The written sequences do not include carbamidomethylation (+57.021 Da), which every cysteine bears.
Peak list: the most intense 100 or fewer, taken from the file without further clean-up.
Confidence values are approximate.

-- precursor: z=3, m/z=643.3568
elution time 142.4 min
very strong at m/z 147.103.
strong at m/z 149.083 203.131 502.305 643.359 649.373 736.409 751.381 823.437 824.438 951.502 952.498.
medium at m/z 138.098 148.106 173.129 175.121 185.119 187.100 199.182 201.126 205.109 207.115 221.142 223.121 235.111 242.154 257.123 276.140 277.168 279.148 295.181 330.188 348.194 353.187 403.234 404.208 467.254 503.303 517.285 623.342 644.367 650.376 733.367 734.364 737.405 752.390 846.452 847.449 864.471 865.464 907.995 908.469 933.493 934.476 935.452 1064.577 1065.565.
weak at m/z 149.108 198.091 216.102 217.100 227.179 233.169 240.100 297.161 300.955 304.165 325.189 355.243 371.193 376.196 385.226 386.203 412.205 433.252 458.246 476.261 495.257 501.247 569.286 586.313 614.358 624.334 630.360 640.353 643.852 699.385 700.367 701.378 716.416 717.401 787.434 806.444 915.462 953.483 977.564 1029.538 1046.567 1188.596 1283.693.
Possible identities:
  FSLFQQLIQSSFVVER (0.99)
Modified residues: none
Formula: C90H138N22O25
Matched intensity: 49%
Backbone bonds with an ion: 13 of 15
From protein: Signal transducer and activator of transcription 1-alpha/beta (STAT1, P42224)
Position in protein: 306-321
Precursor neutral mass: 1927.049 Da
Peptide ends: one end was not made by the enzyme
Matched peaks: 175.12 (y1+), 304.17 (y2+), 403.23 (y3+), 502.31 (y4+), 649.37 (y5+), 325.19 (y5++), 736.41 (y6+), 823.44 (y7+), 951.50 (y8+), 476.26 (y8++), 1064.58 (y9+), 717.40 (y12++), 235.11 (b2+), 348.19 (b3+), 495.26 (b4+), 751.38 (b6+), 864.47 (b7+), 977.56 (b8+), 385.23 (y3-H2O+), 386.20 (y3-NH3+), 933.49 (y8-H2O+), 934.48 (y8-NH3+), 467.25 (y8-H2O++), 1046.57 (y9-H2O+), 217.10 (b2-H2O+), 330.19 (b3-H2O+), 733.37 (b6-H2O+), 846.45 (b7-H2O+), 207.12 (a2+), 643.36 (p+++), 433.25 (int(SFVV)), 517.29 (int(LFQQ)), 503.30 (y4+ 13C), 650.38 (y5+ 13C), 734.36 (b6-H2O+ 13C), 752.39 (b6+ 13C), 824.44 (y7+ 13C), 847.45 (b7-H2O+ 13C), 952.50 (y8+ 13C)

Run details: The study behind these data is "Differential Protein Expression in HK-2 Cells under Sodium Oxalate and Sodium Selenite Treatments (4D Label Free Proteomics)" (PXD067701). Biological source: Homo sapiens. Conditions of this sample: strain: HK-2; material: cells. The peptides result from digestion with trypsin. The instrument in this experiment was Q Exactive; ions were fragmented by HCD.